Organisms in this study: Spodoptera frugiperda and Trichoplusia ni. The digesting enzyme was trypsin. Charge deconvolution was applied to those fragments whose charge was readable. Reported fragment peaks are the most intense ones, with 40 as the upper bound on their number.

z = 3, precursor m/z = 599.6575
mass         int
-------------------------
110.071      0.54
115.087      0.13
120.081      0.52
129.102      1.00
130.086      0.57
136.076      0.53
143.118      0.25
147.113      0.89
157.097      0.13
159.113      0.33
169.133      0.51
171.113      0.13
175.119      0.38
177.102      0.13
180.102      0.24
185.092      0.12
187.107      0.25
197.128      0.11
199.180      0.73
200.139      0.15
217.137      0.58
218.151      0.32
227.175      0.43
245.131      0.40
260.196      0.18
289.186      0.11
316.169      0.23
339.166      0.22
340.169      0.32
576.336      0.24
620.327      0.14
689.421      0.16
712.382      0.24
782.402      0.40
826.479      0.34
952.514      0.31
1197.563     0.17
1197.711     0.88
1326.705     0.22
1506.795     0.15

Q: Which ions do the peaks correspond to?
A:
147.113	y1
218.151	y2
576.336	y6
689.421	y7
826.479	y8
1326.705	y13
712.382	y14^2
227.175	b2
129.102	y1-18
130.086	y1-17
200.139	y2-18
1506.795	y15-64
199.180	a2
110.071	imm. H

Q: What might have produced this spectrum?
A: IIM(ox)PSGEQVHITSGLAK
ID confidence: high, 99%

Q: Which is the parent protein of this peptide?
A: Teneurin-a isoform X1 (LOC118263928, A0A9R0E9L7, Spodoptera frugiperda), residues 1785 to 1801; number of other genes with the same peptide: 2.